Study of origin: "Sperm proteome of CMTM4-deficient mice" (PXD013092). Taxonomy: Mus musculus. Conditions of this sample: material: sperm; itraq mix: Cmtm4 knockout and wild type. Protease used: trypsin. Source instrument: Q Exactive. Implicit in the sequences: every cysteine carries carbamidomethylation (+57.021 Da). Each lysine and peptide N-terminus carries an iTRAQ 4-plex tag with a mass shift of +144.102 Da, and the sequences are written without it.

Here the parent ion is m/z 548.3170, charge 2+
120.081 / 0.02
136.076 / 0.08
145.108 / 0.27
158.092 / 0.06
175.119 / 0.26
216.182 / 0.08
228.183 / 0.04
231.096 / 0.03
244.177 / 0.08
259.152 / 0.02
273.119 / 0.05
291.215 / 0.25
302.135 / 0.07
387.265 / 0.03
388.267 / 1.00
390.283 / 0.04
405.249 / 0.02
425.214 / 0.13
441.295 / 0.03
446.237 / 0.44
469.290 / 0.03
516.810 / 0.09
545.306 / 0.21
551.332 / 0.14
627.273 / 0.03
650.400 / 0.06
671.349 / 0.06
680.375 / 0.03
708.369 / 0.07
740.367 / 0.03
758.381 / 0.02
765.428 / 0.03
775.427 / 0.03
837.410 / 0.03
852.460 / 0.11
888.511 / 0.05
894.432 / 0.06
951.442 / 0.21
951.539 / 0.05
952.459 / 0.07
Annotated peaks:
Y immonium: 136.076
whole tag: 145.108
a1: 216.182
b1: 244.177
y1: 291.215
internal SDV: 302.135
y2: 388.267
b3: 446.237
b4: 545.306
y3: 551.332
y4: 650.400
a5: 680.375
b5: 708.369
y5: 765.428
y6: 852.460
Interpretation: VSDVYPK (confidence 0.99)
Modifications: only the fixed ones
Theoretical neutral mass: 1094.6215 Da
Error: -1.9 ppm
Share of listed intensity explained: 66%
Cleavages seen: 6 of 6
Source protein: Solute carrier family 2, facilitated glucose transporter member 5 (Slc2a5, Q9WV38)
Protein positions: 480-486
Protein's organism: Mus musculus
Precursor neutral mass: 1094.619 Da